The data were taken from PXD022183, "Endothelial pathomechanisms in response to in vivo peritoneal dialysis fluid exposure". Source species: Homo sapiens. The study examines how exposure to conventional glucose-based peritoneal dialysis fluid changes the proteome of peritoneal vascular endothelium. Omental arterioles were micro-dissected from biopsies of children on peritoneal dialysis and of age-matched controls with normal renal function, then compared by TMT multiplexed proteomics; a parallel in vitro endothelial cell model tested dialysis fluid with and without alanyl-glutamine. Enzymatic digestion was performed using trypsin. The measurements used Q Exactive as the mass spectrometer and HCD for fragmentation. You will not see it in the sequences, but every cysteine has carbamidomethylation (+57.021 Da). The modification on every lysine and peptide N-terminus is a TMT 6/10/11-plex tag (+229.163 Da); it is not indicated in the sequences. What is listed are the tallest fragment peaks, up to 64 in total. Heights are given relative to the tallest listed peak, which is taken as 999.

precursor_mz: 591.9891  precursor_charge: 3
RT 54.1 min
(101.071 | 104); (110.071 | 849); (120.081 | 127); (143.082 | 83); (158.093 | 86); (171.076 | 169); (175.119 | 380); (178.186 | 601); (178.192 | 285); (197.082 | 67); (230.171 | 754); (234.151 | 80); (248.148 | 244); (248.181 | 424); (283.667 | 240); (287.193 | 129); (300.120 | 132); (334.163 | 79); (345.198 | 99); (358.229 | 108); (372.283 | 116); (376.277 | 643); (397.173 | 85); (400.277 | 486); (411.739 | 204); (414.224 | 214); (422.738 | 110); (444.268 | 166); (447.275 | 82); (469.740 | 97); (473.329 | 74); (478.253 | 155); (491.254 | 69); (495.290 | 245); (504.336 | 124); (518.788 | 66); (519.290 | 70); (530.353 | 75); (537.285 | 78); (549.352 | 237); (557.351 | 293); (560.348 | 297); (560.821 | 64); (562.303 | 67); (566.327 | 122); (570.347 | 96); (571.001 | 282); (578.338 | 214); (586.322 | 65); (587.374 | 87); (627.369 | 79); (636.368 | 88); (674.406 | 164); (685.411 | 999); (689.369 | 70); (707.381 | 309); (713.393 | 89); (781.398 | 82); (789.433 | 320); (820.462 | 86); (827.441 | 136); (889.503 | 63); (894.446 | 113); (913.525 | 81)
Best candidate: DVLQHVDSM(+15.99)QK (confidence 99%)
Error: -2.4 ppm
Bonds covered: 9 of 10
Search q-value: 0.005
Protein match: Monoglyceride lipase (MGLL, Q99685)
Observed mass: 1772.945 Da
Order not shown by the fragments: V6-D7
Marked peaks: b4 (685.411), H immonium (110.071), tag ion (230.171), y1 (376.277), y5-CH4SO (789.433), b3 (557.351), b5^2 (411.739), b2 (444.268), y4-CH4SO (674.406), y2 (504.336), Q immonium (101.071), b1 (345.198), y3-CH4SO (587.374), b7^2 13C (519.290), b8^2 (562.303), b7^2 (518.788), prec-NH3^3 (586.322)